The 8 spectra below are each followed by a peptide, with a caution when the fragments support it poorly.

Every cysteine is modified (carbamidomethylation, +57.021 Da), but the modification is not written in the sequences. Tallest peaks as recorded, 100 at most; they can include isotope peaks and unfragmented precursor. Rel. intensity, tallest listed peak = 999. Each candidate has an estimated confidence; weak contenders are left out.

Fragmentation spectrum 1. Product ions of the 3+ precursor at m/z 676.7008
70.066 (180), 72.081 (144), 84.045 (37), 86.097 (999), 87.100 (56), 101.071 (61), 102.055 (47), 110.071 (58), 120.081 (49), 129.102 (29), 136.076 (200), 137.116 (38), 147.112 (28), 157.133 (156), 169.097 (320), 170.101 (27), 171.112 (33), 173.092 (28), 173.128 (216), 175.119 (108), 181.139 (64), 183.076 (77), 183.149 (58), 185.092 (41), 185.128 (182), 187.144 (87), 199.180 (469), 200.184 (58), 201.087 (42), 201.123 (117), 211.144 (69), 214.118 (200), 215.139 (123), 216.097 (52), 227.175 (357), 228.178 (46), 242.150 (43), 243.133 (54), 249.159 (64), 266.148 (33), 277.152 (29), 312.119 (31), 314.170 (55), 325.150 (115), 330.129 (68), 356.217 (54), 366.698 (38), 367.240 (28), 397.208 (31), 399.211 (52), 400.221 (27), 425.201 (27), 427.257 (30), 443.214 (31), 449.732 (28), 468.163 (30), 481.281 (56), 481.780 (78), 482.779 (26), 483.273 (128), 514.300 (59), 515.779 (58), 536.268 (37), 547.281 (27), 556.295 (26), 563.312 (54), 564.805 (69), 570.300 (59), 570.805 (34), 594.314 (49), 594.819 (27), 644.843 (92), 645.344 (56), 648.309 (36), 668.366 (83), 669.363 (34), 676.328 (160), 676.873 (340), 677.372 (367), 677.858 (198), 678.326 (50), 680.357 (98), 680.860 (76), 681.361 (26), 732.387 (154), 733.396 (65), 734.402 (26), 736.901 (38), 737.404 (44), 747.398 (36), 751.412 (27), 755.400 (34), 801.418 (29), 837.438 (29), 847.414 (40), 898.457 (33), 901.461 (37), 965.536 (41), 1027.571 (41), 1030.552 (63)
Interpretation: LLEAQ(deam)IATGGIIDPVHSHR, probability 99%
Modifications: deamidation on Q5 | Cleavages seen: 12 of 18 | Order not fixed by the main ion series: G9-I12, P14-V15, S17-H18
Matched peaks: 70.066 -> immonium P; 72.081 -> immonium V; 84.045 -> immonium E-H2O; 86.097 -> immonium L/I; 87.100 -> immonium L/I 13C; 102.055 -> immonium E; 110.071 -> immonium H; 157.133 -> int. IA-CO; 171.112 -> int. GI; 173.092 -> int. AT; 175.119 -> y1; 183.076 -> int. EA-H2O; 185.128 -> int. IA; 199.180 -> a2; 200.184 -> a2 13C; 201.087 -> int. EA; 215.139 -> int. LE-CO; 216.097 -> int. TGG; 227.175 -> b2; 228.178 -> b2 13C; 243.133 -> int. LE; 312.119 -> int. EAQ(deam)-H2O; 314.170 -> int. LEA; 330.129 -> int. EAQ(deam); 356.217 -> b3; 366.698 -> y6++; 399.211 -> y3; 427.257 -> b4; 443.214 -> int. LEAQ(deam); 536.268 -> y4; 556.295 -> b5; 594.314 -> y11++; 594.819 -> y11++ 13C; 644.843 -> y12++; 645.344 -> y12++ 13C; 680.357 -> y13++; 680.860 -> y13++ 13C; 681.361 -> y13++ 13C2; 732.387 -> y6; 733.396 -> y6 13C; 734.402 -> y6 13C2; 736.901 -> y14++; 737.404 -> y14++ 13C; 801.418 -> y15++; 847.414 -> y7; 901.461 -> y17++

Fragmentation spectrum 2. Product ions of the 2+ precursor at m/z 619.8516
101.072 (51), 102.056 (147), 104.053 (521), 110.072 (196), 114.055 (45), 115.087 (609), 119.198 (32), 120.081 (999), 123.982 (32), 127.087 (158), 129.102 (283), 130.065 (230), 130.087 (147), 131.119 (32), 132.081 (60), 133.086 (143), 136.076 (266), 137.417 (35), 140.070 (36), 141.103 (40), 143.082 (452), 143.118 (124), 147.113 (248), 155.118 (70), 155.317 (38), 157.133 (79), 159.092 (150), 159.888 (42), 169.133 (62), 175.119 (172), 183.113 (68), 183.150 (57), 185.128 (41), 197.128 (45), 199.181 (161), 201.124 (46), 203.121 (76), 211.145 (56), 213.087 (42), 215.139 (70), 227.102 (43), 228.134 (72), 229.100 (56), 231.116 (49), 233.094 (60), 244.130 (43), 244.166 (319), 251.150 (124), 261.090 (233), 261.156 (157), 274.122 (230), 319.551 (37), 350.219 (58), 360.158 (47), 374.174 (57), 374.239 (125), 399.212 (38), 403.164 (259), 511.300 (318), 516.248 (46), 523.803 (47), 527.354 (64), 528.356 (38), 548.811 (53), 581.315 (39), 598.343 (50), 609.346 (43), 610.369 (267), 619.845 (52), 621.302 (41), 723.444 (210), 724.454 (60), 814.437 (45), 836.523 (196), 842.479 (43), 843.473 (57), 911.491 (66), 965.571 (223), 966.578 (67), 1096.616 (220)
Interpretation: (carb)-VMELLVHLNK, probability 99%
Modifications: carbamylation on the N-terminus | Cleavages seen: 9 of 9 | Species: Homo sapiens | Order not fixed by the main ion series: none
Matched peaks: 102.056 -> immonium E; 104.053 -> immonium M; 110.072 -> immonium H; 115.087 -> a1; 129.102 -> y1-H2O; 130.087 -> y1-NH3; 143.082 -> b1; 147.113 -> y1; 228.134 -> int. LN; 233.094 -> int. ME-CO; 244.130 -> y2-NH3; 251.150 -> int. HL; 261.090 -> int. ME; 261.156 -> y2; 274.122 -> b2; 350.219 -> int. LVH; 374.174 -> int. MEL; 374.239 -> y3; 403.164 -> b3; 511.300 -> y4; 516.248 -> b4; 548.811 -> y9++; 610.369 -> y5; 619.845 -> p++; 723.444 -> y6; 724.454 -> y6 13C; 836.523 -> y7; 965.571 -> y8; 966.578 -> y8 13C; 1096.616 -> y9

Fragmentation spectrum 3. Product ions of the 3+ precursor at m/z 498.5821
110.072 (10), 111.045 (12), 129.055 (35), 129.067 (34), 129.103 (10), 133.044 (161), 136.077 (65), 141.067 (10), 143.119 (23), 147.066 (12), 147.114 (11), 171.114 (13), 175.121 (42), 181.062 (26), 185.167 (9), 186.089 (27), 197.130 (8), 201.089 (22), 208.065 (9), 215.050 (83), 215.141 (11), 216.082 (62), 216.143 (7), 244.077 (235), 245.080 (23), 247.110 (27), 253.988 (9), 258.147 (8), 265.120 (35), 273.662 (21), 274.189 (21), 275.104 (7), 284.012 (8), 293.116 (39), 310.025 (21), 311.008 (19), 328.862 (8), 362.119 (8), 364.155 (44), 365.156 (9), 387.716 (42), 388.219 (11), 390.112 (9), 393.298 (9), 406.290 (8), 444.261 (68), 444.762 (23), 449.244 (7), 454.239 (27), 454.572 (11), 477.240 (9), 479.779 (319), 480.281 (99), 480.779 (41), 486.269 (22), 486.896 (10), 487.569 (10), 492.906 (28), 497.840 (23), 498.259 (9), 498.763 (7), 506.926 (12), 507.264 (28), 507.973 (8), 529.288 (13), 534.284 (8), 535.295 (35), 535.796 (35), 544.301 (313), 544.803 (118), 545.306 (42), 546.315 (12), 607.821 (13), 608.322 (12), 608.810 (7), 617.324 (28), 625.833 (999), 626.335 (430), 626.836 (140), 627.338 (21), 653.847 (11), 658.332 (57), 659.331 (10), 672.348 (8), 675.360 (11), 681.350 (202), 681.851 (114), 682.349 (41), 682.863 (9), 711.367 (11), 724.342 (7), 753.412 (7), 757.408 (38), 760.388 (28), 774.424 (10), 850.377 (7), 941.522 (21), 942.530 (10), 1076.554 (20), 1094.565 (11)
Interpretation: N(deam)QYEALVETNRR, probability 55%; or NQ(deam)YEALVETNRR, probability 30%; or none of these, probability 15%
The site of the modification is ambiguous.
Species: Homo sapiens
Matched peaks (top candidate): 136.077 -> immonium Y; 175.121 -> y1; 201.089 -> int. EA; 265.120 -> int. YE-CO; 273.662 -> y4++; 275.104 -> int. YE-H2O; 293.116 -> int. YE; 364.155 -> int. YEA; 365.156 -> int. YEA 13C; 387.716 -> y6++; 388.219 -> y6++ 13C; 444.261 -> y7++; 444.762 -> y7++ 13C; 477.240 -> int. YEAL; 479.779 -> y8++; 480.281 -> y8++ 13C; 480.779 -> y8++ 13C2; 492.906 -> p-NH3+++; 529.288 -> y4-NH3; 535.295 -> y9-H2O++; 535.796 -> y9-H2O++ 13C; 544.301 -> y9++; 544.803 -> y9++ 13C; 545.306 -> y9++ 13C2; 617.324 -> y10-NH3++; 625.833 -> y10++; 626.335 -> y10++ 13C; 626.836 -> y10++ 13C2; 627.338 -> y10++ 13C3; 658.332 -> y5-NH3; 659.331 -> y5-NH3 13C; 675.360 -> y5; 681.350 -> y11-NH3++; 681.851 -> y11-NH3++ 13C; 682.349 -> y11-NH3++ 13C2; 757.408 -> y6-NH3; 774.424 -> y6; 941.522 -> y8-NH3; 942.530 -> y8-NH3 13C

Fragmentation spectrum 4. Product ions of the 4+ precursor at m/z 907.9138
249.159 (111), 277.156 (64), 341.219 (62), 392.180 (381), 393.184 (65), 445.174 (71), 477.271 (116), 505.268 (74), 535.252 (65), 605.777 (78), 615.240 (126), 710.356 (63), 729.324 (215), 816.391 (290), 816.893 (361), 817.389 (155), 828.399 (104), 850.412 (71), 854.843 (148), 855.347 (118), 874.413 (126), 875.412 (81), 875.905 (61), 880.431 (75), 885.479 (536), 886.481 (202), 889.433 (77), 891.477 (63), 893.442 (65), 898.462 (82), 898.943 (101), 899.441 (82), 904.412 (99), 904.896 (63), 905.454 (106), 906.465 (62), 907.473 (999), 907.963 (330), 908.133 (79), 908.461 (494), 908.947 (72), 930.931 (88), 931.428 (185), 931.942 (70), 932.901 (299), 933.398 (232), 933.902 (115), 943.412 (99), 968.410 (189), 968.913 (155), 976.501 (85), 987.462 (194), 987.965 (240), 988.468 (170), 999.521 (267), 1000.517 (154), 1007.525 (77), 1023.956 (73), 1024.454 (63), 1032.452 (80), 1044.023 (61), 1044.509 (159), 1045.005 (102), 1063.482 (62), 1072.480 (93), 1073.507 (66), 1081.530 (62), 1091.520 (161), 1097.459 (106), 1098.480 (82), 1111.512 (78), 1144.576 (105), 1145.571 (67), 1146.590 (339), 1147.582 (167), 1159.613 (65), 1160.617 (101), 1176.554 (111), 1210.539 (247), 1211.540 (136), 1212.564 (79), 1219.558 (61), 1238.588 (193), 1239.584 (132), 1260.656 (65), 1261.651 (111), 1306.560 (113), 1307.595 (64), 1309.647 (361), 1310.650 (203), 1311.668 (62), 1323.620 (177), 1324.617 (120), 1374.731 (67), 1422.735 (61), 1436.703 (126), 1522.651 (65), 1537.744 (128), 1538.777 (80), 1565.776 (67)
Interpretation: FLN(deam)EHPGGEEVLLEQAGVDASESFEDVGHSSDAR, probability 99%
Modifications: deamidation on N3 | Cleavages seen: 15 of 33 | Species: Homo sapiens | Order not fixed by the main ion series: F1-V11, G17-V18, D19-A20, S21-E22, G28-H29, S30-R34
Matched peaks: 535.252 -> y5; 605.777 -> b11++; 710.356 -> b13-NH3++; 729.324 -> y7; 828.399 -> y8; 854.843 -> y16++; 855.347 -> y16++ 13C; 874.413 -> b16-NH3++; 932.901 -> y18++; 933.398 -> y18++ 13C; 933.902 -> y18++ 13C2; 943.412 -> y9; 968.410 -> y19++; 968.913 -> y19++ 13C; 1023.956 -> y20-NH3++; 1024.454 -> y20-NH3++ 13C; 1032.452 -> y20++; 1072.480 -> y10; 1210.539 -> b11; 1211.540 -> b11 13C; 1219.558 -> y11; 1306.560 -> y12; 1323.620 -> b12; 1324.617 -> b12 13C; 1436.703 -> b13; 1522.651 -> y14; 1565.776 -> b14
Probable co-eluting peptide: YIDIYFNPSGVIEGAR (2+, m/z 907.46): 277.156 -> b2; 392.180 -> b3; 505.268 -> b4; 885.479 -> y9; 999.521 -> y10; 1146.590 -> y11; 1422.735 -> y13

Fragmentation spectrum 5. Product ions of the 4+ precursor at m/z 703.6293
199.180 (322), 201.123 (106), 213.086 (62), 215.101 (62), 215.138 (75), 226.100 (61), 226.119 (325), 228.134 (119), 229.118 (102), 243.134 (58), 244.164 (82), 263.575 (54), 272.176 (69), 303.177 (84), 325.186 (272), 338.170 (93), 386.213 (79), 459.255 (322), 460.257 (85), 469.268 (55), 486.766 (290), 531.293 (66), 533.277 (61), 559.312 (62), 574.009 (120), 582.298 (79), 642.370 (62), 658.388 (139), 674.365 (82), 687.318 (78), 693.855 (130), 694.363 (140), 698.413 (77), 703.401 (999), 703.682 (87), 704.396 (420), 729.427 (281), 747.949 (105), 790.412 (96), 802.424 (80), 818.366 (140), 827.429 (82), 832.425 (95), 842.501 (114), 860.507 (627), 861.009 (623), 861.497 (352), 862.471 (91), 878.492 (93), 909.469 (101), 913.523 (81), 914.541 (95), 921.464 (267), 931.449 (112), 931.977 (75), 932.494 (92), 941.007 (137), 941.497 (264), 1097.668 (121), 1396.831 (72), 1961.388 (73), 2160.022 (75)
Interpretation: MSASQLEALCPQVINAALALAAKPQSK isolated at M+1, probability 90%
Modifications: only the fixed ones | Cleavages seen: 10 of 26 | Species: Homo sapiens | Order not fixed by the main ion series: M1-A8, P11-Q12, I14-A16, A17-A19, A22-K23, P24-K27
Matched peaks: 325.186 -> int. PQV; 459.255 -> y4; 460.257 -> y4 13C; 574.009 -> y17+++; 658.388 -> y6; 698.413 -> y14++; 729.427 -> y7; 747.949 -> y15++; 818.366 -> b8; 842.501 -> y8; 860.507 -> y17++; 861.009 -> y17++ 13C; 931.449 -> b9; 1097.668 -> y11

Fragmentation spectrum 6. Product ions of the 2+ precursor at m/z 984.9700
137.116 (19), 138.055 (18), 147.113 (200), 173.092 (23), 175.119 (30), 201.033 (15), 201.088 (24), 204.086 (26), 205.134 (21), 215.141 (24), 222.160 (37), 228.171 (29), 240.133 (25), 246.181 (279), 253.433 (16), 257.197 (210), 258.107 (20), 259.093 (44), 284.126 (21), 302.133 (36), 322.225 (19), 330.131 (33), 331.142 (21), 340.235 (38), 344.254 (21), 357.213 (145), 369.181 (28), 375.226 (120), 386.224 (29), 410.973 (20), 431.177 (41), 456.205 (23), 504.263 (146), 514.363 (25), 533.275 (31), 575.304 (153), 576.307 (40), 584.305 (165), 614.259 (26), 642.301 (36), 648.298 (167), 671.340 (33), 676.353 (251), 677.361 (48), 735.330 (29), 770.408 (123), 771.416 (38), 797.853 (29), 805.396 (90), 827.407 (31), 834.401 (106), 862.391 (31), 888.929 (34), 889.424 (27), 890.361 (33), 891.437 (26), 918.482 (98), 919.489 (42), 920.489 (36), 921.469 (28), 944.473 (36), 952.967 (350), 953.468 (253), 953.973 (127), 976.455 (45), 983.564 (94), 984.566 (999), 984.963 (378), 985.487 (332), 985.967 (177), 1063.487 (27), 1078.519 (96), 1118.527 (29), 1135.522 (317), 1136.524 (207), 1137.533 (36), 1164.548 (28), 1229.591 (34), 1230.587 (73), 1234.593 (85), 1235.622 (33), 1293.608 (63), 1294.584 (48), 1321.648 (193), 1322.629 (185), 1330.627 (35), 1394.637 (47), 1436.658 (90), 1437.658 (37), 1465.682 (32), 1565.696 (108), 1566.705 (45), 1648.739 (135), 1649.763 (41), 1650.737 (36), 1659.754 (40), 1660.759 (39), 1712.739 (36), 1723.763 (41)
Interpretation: KKM(ox)EDSVGCLETAEEVK, probability 99%
Modifications: oxidation on M3 | Cleavages seen: 15 of 16 | Species: Homo sapiens | Order not fixed by the main ion series: none
Matched peaks: 147.113 -> y1; 173.092 -> int. TA; 201.088 -> int. AE; 228.171 -> y2-H2O; 246.181 -> y2; 257.197 -> b2; 259.093 -> int. EE; 284.126 -> int. DSV-H2O; 302.133 -> int. DSV; 330.131 -> int. AEE; 331.142 -> int. GCL; 340.235 -> b3-CH4SO; 357.213 -> y3-H2O; 375.226 -> y3; 386.224 -> b3-H2O; 431.177 -> int. EDSV; 504.263 -> y4; 533.275 -> b4; 575.304 -> y5; 576.307 -> y5 13C; 584.305 -> b5-CH4SO; 648.298 -> b5; 671.340 -> b6-CH4SO; 676.353 -> y6; 677.361 -> y6 13C; 735.330 -> b6; 770.408 -> b7-CH4SO; 771.416 -> b7-CH4SO 13C; 797.853 -> b14++; 805.396 -> y7; 834.401 -> b7; 862.391 -> b15++; 891.437 -> b8; 918.482 -> y8; 919.489 -> y8 13C; 920.489 -> y8 13C2; 952.967 -> p-CH4SO++; 953.468 -> p-CH4SO++ 13C; 953.973 -> p-CH4SO++ 13C2; 976.455 -> p-NH3++; 984.963 -> p++; 1078.519 -> y9; 1135.522 -> y10; 1136.524 -> y10 13C; 1137.533 -> y10 13C2; 1164.548 -> b10; 1229.591 -> b11-CH4SO; 1234.593 -> y11; 1321.648 -> y12; 1330.627 -> b12-CH4SO; 1394.637 -> b12; 1436.658 -> y13; 1437.658 -> y13 13C; 1465.682 -> b13; 1565.696 -> y14; 1566.705 -> y14 13C; 1648.739 -> y15-CH4SO; 1659.754 -> b15-CH4SO; 1660.759 -> b15-CH4SO 13C; 1712.739 -> y15; 1723.763 -> b15

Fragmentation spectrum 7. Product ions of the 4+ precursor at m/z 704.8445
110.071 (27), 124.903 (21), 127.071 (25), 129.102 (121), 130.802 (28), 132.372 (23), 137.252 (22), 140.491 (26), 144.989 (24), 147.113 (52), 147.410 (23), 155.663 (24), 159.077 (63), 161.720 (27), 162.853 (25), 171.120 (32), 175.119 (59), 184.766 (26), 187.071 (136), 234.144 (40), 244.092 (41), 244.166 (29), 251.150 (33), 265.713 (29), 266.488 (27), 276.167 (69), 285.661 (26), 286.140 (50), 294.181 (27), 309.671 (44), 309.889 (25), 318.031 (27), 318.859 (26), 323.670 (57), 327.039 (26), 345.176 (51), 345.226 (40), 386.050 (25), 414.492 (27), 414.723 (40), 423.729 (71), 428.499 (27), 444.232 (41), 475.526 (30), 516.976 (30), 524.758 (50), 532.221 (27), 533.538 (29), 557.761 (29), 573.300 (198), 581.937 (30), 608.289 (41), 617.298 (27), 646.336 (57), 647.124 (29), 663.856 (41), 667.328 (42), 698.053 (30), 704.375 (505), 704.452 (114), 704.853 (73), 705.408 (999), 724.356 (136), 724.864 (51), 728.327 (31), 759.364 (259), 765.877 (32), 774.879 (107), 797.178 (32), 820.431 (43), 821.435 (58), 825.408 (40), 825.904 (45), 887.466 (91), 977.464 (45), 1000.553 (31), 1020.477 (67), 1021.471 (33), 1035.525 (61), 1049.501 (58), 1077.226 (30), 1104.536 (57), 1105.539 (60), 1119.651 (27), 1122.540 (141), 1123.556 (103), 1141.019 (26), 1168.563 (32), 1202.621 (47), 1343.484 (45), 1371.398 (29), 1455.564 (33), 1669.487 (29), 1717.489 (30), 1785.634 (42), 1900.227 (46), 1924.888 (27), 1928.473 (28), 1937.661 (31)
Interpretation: QPITSHLSSDTTTSGTSDLKGEPAETR, probability 90%
Modifications: none | Cleavages seen: 11 of 26 | Species: Homo sapiens | Order not fixed by the main ion series: Q1-L7, S8-T11, S14-T16, S17-D18, G21-E22, P23-E25
Matched peaks: 110.071 -> immonium H; 175.119 -> y1; 276.167 -> y2; 323.670 -> b6-H2O++; 423.729 -> b8-H2O++; 444.232 -> y8++; 524.758 -> b10-H2O++; 573.300 -> y5; 646.336 -> b6-H2O; 724.356 -> y14++; 724.864 -> y14++ 13C; 759.364 -> y7; 765.877 -> y15-H2O++; 774.879 -> y15++; 825.408 -> y16++; 825.904 -> y16++ 13C; 887.466 -> y8; 1000.553 -> y9; 1020.477 -> y20++; 1049.501 -> b10-NH3; 1122.540 -> b22++; 1202.621 -> y11

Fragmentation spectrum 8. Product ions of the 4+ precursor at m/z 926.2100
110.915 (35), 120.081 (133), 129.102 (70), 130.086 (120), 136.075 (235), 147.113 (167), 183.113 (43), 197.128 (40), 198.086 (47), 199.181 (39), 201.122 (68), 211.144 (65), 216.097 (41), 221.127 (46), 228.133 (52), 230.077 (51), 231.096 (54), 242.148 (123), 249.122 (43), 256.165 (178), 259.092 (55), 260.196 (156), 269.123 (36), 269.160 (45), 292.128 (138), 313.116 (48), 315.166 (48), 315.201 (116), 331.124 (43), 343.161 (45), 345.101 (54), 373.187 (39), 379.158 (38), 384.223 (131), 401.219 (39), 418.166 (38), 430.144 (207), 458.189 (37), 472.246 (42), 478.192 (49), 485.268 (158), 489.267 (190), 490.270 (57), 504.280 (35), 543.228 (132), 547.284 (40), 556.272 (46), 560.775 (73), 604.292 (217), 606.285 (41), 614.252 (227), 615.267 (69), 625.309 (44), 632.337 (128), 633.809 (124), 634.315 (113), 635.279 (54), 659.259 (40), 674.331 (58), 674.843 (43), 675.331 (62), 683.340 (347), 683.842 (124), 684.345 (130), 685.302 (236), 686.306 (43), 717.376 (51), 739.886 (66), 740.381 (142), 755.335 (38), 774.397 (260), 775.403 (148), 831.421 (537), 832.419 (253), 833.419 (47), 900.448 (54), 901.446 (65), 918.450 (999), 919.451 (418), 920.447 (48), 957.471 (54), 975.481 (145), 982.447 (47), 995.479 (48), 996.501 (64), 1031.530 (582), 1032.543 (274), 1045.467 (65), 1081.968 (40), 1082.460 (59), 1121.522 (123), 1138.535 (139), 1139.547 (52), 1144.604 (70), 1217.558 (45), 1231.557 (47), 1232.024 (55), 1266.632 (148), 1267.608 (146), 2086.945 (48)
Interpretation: AAIQTFQNTYQVLAVTFNDTSDQIISGGIDNDIK isolated at M+1, probability 65%; or AAIQTFQNTYQVLAVTFN(deam)DTSDQIISGGIDNDIK, probability 15%; or AAIQTFQNTYQVLAVTFNDTSDQ(deam)IISGGIDNDIK, probability 5%
Species: Homo sapiens
Matched peaks (top candidate): 120.081 -> immonium F; 129.102 -> y1-H2O; 130.086 -> y1-NH3; 136.075 -> immonium Y; 147.113 -> y1; 183.113 -> int. VT-H2O; 198.086 -> int. NT-H2O; 201.122 -> int. VT; 216.097 -> int. NT; 221.127 -> int. TF-CO; 228.133 -> int. QV; 230.077 -> int. ND; 242.148 -> int. IQ; 249.122 -> int. TF; 256.165 -> b3; 260.196 -> y2; 292.128 -> int. YQ; 315.166 -> int. ISGG; 331.124 -> int. NDT; 343.161 -> int. IDN; 345.101 -> int. DND; 379.158 -> int. NTY; 384.223 -> b4; 458.189 -> int. IDND; 472.246 -> y4-NH3; 478.192 -> int. TFND; 485.268 -> b5; 489.267 -> y4; 490.270 -> y4 13C; 504.280 -> int. YQVL; 604.292 -> y5; 632.337 -> b6; 717.376 -> y6; 774.397 -> y7; 775.403 -> y7 13C; 831.421 -> y8; 832.419 -> y8 13C; 833.419 -> y8 13C2; 900.448 -> y9-H2O; 901.446 -> y9-H2O 13C; 918.450 -> y9; 919.451 -> y9 13C; 920.447 -> y9 13C2; 957.471 -> b9-H2O; 975.481 -> b9; 1031.530 -> y10; 1121.522 -> b10-NH3; 1138.535 -> b10; 1139.547 -> b10 13C; 1144.604 -> y11

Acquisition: Organism(s): Homo sapiens. Protein digestion was performed with trypsin. Acquired with HCD fragmentation.